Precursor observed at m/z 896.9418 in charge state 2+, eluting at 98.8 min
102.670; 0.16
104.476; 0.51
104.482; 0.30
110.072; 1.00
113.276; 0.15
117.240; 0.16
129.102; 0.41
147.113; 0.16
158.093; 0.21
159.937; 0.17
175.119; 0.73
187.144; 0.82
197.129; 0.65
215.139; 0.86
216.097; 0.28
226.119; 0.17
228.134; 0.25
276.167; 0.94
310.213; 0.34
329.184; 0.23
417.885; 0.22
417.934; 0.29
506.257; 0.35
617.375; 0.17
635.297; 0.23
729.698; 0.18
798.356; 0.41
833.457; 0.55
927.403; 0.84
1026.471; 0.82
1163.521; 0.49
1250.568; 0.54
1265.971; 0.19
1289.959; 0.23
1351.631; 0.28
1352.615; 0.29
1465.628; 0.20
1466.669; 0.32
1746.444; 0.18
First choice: ITINTSHVEYETETR (99%)
Molecular formula: C76H121N21O29; Intensity explained: 69%; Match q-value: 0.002; Protein match: Elongation factor Tu (tuf1, Q79G84); Protein's organism: Bordetella bronchiseptica; Neutral mass: 1791.869 Da; Peptide ends: one end was not made by the enzyme
Peak annotations:
102.670; 0.16 "none"
104.476; 0.51 "none"
104.482; 0.30 "none"
110.072; 1.00 "imm. H"
113.276; 0.15 "none"
117.240; 0.16 "none"
129.102; 0.41 "none"
147.113; 0.16 "none"
158.093; 0.21 "y1-NH3+"
159.937; 0.17 "none"
175.119; 0.73 "y1+"
187.144; 0.82 "a2+"
197.129; 0.65 "b2-H2O+"
215.139; 0.86 "b2+"
216.097; 0.28 "int(NT)"
226.119; 0.17 "none"
228.134; 0.25 "int(IN)"
276.167; 0.94 "y2+"
310.213; 0.34 "b3-H2O+"
329.184; 0.23 "int(TIN)"
417.885; 0.22 "none"
417.934; 0.29 "none"
506.257; 0.35 "y4+"
617.375; 0.17 "none"
635.297; 0.23 "y5+"
729.698; 0.18 "none"
798.356; 0.41 "y6+"
833.457; 0.55 "none"
927.403; 0.84 "y7+"
1026.471; 0.82 "y8+"
1163.521; 0.49 "y9+"
1250.568; 0.54 "y10+"
1265.971; 0.19 "none"
1289.959; 0.23 "none"
1351.631; 0.28 "y11+"
1352.615; 0.29 "none"
1465.628; 0.20 "y12+"
1466.669; 0.32 "none"
1746.444; 0.18 "none"

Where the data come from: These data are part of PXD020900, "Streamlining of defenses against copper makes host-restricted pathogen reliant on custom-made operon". Species: Bordetella bronchiseptica. The sample: material: cells; medium: Stainer-Scholte medium. Proteolysis was carried out with trypsin. The instrument in this experiment was Q Exactive.